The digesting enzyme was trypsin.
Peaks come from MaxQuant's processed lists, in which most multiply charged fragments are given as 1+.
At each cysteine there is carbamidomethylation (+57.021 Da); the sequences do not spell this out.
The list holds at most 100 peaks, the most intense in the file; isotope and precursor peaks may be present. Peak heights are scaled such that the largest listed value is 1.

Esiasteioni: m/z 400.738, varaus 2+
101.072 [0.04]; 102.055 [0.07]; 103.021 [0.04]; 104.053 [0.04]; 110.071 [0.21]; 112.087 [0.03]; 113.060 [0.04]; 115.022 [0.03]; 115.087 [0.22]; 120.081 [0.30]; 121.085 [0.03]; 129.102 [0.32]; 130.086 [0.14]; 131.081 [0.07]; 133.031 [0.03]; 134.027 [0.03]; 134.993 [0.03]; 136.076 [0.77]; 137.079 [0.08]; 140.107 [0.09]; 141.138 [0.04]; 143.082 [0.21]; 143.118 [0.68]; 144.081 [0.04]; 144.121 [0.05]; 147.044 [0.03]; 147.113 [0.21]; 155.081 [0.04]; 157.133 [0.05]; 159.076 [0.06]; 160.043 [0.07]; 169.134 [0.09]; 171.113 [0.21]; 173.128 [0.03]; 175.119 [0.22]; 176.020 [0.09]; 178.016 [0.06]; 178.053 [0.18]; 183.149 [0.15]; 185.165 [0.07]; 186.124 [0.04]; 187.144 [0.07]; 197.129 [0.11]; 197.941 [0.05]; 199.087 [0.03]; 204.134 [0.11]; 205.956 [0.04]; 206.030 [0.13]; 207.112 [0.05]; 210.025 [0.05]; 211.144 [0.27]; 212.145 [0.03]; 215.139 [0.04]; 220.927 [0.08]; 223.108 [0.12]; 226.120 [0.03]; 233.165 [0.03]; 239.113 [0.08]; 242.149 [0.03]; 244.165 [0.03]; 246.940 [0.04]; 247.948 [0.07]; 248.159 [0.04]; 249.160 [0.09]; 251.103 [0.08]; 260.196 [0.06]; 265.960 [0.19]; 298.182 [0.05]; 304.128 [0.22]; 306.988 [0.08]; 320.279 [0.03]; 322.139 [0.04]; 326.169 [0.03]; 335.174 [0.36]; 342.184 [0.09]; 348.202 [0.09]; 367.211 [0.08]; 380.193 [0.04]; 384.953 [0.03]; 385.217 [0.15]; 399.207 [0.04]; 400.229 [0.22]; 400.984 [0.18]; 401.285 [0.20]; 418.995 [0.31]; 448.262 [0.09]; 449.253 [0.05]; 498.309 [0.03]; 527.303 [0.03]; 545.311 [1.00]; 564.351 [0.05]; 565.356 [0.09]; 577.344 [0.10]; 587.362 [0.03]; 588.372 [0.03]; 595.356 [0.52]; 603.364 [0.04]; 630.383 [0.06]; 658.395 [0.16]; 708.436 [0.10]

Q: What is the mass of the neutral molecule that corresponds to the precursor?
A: Applying (m/z − 1.00728) × 2 yields 799.461 Da.

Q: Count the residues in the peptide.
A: Residues: 8.

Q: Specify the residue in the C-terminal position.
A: Lysine, K.

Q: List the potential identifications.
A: AALPLMGK
Confidence in the match: near certain

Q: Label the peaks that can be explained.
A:
147.113,y1
204.134,y2
335.174,y3
448.262,y4
545.311,y5
658.395,y6
143.082,b2
129.102,y1-H2O
130.086,y1-NH3
186.124,y2-H2O
115.087,a2
342.184,PLM internal
399.207,PLMG internal
104.053,immonium M

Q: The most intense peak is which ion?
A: The peak at m/z 545.311 belongs to y5, i.e. the last 5 residues (PLMGK), charge 1+.

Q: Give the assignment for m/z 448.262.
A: m/z 448.262 corresponds to y4, i.e. the last 4 residues (LMGK), charge 1+.